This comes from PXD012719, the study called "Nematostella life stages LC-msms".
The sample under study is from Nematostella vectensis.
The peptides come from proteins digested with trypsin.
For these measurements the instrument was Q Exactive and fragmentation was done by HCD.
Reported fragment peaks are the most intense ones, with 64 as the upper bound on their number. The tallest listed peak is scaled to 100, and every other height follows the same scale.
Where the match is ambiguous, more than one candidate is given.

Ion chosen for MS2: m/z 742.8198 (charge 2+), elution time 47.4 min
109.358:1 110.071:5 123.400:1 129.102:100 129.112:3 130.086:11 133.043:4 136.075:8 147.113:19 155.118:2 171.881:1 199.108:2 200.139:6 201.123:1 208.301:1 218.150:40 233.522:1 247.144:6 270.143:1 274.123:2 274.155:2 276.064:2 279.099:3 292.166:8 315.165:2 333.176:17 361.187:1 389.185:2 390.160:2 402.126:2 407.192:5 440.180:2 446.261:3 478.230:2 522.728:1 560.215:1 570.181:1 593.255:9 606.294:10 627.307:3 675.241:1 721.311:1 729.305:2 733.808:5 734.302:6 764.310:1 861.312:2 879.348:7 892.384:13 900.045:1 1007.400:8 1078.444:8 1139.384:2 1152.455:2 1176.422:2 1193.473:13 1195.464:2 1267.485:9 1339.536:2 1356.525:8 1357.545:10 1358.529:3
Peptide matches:
1. KYDADGNDC[Carbamidomethyl]IDAK [0.99]
Molecular formula: C60H93N17O25S; Mass error: +0.1 ppm; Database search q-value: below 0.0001; From protein: EF-hand domain-containing protein (NEMVEDRAFT_v1g236565, A7RRJ5); Position in protein: 33-45; Stretches of unproven order: G6-N7
Identified fragments: y1-H2O (129.102), y1-NH3 (130.086), Imm-C(cam) (133.043), Imm-Y (136.075), y1 (147.113), y2-H2O (200.139), y2-NH3 (201.123), y2 (218.150), internal C[Carbamidomethyl]I (274.123), b2-H2O (274.155), internal DC[Carbamidomethyl] (276.064), internal YD (279.099), b2 (292.166), y3-H2O (315.165), y3 (333.176), b3-H2O (389.185), internal DGND (402.126), b3 (407.192), b8^2+ (440.180), y4 (446.261), b4 (478.230), b5 (593.255), y5 (606.294), y6 (721.311), prec-H2O^2+ (733.808), prec-NH3^2+ (734.302), b8 (879.348), y8 (892.384), y9 (1007.400), y10 (1078.444), b10 (1152.455), y11 (1193.473), b11 (1267.485), y12 (1356.525)